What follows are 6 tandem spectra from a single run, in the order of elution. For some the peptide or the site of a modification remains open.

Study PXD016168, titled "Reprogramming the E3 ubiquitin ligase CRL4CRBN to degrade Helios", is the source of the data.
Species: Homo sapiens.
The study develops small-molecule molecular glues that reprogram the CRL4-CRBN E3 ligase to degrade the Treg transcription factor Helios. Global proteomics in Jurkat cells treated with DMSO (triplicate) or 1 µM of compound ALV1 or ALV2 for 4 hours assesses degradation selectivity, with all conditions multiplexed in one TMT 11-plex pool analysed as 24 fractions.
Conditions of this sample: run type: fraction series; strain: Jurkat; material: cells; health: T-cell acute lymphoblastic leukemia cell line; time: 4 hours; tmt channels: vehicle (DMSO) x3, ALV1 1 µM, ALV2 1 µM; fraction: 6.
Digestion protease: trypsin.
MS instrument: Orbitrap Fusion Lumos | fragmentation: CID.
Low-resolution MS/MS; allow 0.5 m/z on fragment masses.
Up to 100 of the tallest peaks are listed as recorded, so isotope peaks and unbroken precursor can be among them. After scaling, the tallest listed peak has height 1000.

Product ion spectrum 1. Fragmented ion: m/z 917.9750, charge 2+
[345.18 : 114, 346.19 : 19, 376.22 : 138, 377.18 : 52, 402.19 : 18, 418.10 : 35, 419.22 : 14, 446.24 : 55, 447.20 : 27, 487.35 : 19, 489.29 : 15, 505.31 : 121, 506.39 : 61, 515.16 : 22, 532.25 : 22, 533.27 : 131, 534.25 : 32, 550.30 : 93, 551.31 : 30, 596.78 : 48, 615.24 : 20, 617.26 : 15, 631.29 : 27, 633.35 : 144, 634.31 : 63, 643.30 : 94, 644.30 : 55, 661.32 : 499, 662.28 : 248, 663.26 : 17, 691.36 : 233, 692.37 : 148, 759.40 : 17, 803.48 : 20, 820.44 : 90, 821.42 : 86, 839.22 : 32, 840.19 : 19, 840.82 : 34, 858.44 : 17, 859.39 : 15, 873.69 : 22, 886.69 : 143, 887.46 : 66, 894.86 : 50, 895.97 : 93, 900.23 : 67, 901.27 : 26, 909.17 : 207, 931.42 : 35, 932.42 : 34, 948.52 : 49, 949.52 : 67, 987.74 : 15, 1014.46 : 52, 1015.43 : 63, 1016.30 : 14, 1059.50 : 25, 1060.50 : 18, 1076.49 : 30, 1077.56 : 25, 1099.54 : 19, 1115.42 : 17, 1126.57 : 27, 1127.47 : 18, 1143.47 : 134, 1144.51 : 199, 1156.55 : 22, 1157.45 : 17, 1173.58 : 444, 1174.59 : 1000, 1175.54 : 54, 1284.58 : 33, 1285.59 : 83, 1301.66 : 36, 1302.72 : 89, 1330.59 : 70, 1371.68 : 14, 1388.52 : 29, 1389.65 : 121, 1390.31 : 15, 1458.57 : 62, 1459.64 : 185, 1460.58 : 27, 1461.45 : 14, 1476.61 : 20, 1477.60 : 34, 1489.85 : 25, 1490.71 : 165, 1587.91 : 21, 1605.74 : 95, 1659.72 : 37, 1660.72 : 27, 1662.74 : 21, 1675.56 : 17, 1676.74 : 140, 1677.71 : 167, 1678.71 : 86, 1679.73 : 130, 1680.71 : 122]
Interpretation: (+229.16)-DTSQPQ(+0.98)QEWEK(+229.16) (uncertain, 45%); alternatively (+229.16)-DTSQPQQ(+0.98)EWEK(+229.16) (outside chance, 30%); alternatively (+229.16)-DTSQPQQEWEK(+229.16) selected as M+1 (outside chance, 15%)
Measured neutral mass: 1833.935 Da
Assigned peaks (top candidate): y1 376.22, y3 691.36, y4 820.44, y5 948.52, y7 1174.59, y8 1302.72, y9 1389.65, y10 1490.71, b1 345.18, b2 446.24, b3 533.27, b4 661.32, b6 887.46, b7 1015.43, b8 1144.51, b9 1330.59, b10 1459.64, y4-NH3 803.48, y5-NH3 931.42, y6-H2O 1059.50, y7-H2O 1156.55, y8-H2O 1284.58, y8-NH3 1285.59, y9-H2O 1371.68, b3-H2O 515.16, b4-H2O 643.30, b8-H2O 1126.57, a4 633.35, y2 or a3 505.31, p-H2O²⁺ 909.17, b3 M+1 534.25, b4 M+1 662.28, b7 M+1 1016.30, y7 M+1 1175.54, b10 M+1 1460.58

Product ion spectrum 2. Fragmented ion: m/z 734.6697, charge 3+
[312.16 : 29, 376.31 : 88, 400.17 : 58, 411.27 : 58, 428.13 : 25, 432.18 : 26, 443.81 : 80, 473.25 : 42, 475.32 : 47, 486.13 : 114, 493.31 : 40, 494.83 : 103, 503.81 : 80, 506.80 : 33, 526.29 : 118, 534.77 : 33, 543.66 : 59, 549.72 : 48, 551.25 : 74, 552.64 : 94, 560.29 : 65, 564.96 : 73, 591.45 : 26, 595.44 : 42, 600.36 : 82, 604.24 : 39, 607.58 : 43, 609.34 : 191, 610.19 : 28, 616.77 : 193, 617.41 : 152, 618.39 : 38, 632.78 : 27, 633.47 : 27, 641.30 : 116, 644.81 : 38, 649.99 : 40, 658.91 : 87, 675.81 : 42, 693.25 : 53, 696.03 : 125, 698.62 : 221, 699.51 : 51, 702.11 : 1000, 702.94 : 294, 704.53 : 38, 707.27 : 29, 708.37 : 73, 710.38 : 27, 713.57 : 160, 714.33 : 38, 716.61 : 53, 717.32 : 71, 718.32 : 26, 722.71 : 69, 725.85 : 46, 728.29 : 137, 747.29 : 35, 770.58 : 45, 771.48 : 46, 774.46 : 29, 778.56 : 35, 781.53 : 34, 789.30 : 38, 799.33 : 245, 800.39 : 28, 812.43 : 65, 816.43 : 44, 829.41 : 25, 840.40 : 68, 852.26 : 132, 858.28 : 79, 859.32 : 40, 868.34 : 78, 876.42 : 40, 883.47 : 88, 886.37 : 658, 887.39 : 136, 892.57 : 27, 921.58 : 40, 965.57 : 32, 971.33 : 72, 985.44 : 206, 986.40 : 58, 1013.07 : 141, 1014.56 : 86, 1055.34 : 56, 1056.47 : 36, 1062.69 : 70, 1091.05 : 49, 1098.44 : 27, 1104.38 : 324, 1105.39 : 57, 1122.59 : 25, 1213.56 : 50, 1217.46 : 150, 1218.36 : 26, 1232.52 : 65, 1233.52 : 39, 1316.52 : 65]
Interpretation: (+229.16)-SSS(+79.97)MSSIDLVSASDDVHR (uncertain, 45%); alternatively (+229.16)-SS(+79.97)SMSSIDLVSASDDVHR (outside chance, 30%); alternatively (+229.16)-S(+79.97)SSMSSIDLVSASDDVHR (outside chance, 20%)
Measured neutral mass: 2200.987 Da
Assigned peaks (top candidate): y2 312.16, y3 411.27, y4 526.29, y5 641.30, y6 728.29, y7 799.33, y8 886.37, y8²⁺ 443.81, y9 985.44, y9²⁺ 493.31, y10 1098.44, y10²⁺ 549.72, y11 1213.56, y13²⁺ 707.27, y15²⁺ 816.43, b5 789.30, b6 876.42, b8 1104.38, b9 1217.46, b9²⁺ 609.34, b10 1316.52, b10²⁺ 658.91, b17²⁺ 1014.56, y8-H2O 868.34, b3-H3PO4 473.25, b4-H3PO4 604.24, b6-H2O 858.28, b7-H2O 971.33, b8-H3PO4²⁺ 503.81, b9-H3PO4²⁺ 560.29, b17-H3PO4²⁺ 965.57, b9-H2O²⁺ or y16³⁺ 600.36, p-H3PO4³⁺ 702.11, y7 M+1 800.39, b6-H2O M+1 859.32, y8 M+1 887.39, y9 M+1 986.40, b8 M+1 1105.39, b9 M+1 1218.36

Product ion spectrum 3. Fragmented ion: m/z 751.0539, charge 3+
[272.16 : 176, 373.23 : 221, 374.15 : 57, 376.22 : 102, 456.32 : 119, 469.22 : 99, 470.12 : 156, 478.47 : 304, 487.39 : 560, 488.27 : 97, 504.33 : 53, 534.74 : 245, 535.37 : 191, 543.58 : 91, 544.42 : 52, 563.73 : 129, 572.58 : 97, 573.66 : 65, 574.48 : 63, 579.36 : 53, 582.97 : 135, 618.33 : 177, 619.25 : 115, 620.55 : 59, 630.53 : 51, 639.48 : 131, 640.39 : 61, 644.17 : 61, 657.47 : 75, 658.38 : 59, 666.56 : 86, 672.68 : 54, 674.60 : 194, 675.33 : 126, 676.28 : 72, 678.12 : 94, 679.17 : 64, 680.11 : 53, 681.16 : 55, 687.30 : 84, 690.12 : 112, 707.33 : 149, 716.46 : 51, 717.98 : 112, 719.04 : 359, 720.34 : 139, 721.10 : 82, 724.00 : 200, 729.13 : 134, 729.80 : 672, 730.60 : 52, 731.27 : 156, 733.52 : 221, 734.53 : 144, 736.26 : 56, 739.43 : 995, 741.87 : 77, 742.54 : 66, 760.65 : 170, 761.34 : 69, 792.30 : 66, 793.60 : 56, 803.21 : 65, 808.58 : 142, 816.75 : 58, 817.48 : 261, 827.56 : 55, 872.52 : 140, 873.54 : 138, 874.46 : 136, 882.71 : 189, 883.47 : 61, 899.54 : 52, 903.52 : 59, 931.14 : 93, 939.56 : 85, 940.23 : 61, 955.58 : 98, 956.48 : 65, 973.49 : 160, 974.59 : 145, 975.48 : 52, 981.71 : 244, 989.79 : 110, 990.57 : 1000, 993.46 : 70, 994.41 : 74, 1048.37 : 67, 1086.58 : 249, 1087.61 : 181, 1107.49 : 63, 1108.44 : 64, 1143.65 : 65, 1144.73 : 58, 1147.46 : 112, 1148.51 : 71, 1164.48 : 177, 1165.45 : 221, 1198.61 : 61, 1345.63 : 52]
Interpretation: (+229.16)-LLSNSQTLGNDM(+15.99)LMNTPR selected as M+1 (probable, 95%)
Theoretical neutral mass: 2249.1347 Da | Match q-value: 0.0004 | Measured neutral mass: 2250.140 Da (M+1 peak)
Assigned peaks: y2 272.16, y3 373.23, y5 618.33, y6 731.27, y8 993.46, y9 1107.49, y10 1164.48, y10²⁺ 582.97, y12²⁺ 690.12, b2 456.32, b4 657.47, b6 872.52, b7 973.49, b8 1086.58, b9 1143.65, b9²⁺ 572.58, b11²⁺ 687.30, b12²⁺ 760.65, b14²⁺ 882.71, b15²⁺ 939.56, y4-H2O 469.22, y10-NH3 1147.46, b7-H2O 955.58, a5 716.46, y4 or b7²⁺ 487.39, y11²⁺ or b4-H2O 639.48, y3 M+1 374.15, b8 M+1 1087.61, b9 M+1 1144.73, y10-NH3 M+1 1148.51

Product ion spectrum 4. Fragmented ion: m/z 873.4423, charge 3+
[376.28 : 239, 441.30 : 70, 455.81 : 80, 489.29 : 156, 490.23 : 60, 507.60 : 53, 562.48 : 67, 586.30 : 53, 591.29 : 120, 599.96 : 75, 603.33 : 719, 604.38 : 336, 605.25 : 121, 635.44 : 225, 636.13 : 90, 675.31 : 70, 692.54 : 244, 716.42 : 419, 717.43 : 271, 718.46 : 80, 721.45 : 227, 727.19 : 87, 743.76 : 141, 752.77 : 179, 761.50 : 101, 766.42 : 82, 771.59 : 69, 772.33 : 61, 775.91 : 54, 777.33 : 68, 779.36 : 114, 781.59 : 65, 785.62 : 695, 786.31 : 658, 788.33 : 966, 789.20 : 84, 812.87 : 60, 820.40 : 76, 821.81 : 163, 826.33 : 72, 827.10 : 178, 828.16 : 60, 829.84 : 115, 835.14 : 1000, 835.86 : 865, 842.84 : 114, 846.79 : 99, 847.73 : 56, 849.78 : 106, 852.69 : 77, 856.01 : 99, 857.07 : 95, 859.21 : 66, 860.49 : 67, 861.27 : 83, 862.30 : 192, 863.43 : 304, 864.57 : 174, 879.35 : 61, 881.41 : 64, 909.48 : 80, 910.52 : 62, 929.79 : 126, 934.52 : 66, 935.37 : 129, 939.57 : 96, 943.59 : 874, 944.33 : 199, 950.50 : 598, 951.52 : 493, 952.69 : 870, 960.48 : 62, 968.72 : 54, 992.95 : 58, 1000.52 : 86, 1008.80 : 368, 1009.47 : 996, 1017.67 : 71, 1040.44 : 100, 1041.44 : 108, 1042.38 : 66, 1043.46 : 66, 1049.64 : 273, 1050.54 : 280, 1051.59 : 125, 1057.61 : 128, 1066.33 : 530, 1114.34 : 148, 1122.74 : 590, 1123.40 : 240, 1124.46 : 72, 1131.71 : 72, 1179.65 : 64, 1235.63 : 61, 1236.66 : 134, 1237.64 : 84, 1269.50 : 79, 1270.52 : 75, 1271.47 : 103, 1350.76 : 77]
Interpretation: no confident match
Measured neutral mass: 2617.305 Da

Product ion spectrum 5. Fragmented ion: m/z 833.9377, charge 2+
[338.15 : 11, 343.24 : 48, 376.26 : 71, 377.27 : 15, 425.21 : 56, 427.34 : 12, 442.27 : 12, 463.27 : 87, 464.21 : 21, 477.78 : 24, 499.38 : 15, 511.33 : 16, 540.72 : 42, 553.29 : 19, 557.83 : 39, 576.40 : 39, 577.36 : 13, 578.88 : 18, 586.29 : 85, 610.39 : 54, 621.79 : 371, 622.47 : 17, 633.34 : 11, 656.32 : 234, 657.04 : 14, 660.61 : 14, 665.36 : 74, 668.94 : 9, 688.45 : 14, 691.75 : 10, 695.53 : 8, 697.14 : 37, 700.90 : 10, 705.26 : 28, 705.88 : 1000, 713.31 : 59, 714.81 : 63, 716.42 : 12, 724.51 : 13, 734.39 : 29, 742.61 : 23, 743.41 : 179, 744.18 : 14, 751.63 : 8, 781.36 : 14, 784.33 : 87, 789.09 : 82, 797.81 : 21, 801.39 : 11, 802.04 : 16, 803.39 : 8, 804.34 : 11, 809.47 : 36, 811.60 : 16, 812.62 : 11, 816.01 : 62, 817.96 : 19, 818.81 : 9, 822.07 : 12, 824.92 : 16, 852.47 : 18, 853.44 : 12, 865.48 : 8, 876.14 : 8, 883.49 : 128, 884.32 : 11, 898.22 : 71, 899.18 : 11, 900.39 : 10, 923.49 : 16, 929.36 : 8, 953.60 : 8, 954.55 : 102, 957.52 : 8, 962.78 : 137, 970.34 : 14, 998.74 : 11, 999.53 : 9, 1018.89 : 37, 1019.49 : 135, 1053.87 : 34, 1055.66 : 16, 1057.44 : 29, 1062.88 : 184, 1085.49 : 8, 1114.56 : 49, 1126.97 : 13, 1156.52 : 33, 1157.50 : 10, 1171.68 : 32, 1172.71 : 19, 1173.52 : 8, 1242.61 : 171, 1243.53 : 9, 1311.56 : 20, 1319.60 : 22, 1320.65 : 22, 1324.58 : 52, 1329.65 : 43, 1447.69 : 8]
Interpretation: (+229.16)-LPAVSSVAC(+57.02)GASVGY (secure, 99%)
Theoretical neutral mass: 1665.8599 Da | Precursor error: +0.6 ppm | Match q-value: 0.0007 | Measured neutral mass: 1665.861 Da | Specificity: one end was not made by the enzyme
Assigned peaks: y4 425.21, y7 713.31, y8 784.33, y11 1057.44, y12 1156.52, y14 1324.58, b1 343.24, b4 610.39, b7 883.49, b8 954.55, b9 1114.56, b10 1171.68, b11 1242.61, b12 1329.65, b7 M+1 884.32, y12 M+1 1157.50, b10 M+1 1172.71, b11 M+1 1243.53

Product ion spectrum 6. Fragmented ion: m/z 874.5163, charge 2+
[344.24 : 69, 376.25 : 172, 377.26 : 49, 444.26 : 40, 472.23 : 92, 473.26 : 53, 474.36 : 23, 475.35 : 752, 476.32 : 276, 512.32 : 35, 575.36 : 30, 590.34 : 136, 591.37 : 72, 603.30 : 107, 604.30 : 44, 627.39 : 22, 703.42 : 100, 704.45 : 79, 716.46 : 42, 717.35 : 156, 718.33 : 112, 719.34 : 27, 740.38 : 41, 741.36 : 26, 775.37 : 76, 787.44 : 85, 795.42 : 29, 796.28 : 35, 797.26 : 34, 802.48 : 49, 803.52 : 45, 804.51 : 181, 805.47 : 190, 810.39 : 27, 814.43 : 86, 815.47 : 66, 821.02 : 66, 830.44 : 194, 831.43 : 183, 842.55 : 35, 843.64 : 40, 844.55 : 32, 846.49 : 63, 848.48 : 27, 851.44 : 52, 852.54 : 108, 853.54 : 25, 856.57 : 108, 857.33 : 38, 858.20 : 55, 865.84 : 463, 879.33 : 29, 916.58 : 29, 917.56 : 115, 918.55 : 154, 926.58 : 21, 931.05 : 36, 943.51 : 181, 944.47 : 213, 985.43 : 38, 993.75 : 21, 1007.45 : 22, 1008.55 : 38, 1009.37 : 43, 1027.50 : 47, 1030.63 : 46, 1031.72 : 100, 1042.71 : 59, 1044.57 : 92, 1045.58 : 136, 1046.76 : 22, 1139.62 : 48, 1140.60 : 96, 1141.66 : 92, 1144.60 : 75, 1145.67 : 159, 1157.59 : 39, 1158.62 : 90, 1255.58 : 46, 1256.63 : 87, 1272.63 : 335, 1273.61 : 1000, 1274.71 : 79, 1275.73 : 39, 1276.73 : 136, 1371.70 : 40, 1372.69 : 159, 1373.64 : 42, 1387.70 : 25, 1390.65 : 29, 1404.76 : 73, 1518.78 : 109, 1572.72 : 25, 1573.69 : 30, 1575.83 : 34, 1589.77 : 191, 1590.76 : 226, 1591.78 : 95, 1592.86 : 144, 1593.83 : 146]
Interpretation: (+229.16)-NQMNLLTLDVK(+229.16) selected as M+1 (favoured, 75%); alternatively (+229.16)-NQMN(+0.98)LLTLDVK(+229.16) (outside chance, 25%)
Measured neutral mass: 1747.018 Da (M+1 peak)
Assigned peaks (top candidate): y1 376.25, y2 475.35, y3 590.34, y4 703.42, y5 804.51, y6 917.56, y7 1030.63, b1 344.24, b2 472.23, b3 603.30, b4 717.35, b5 830.44, b6 943.51, b7 1044.57, b8 1157.59, b9 1272.63, b10 1371.70, y5-NH3 787.44, b7-NH3 1027.50, b8-H2O 1139.62, b8-NH3 1140.60, b9-NH3 1255.58, a2 444.26, a3 575.36, p-NH3²⁺ 865.84, y1 M+1 377.26, y2 M+1 476.32, b3 M+1 604.30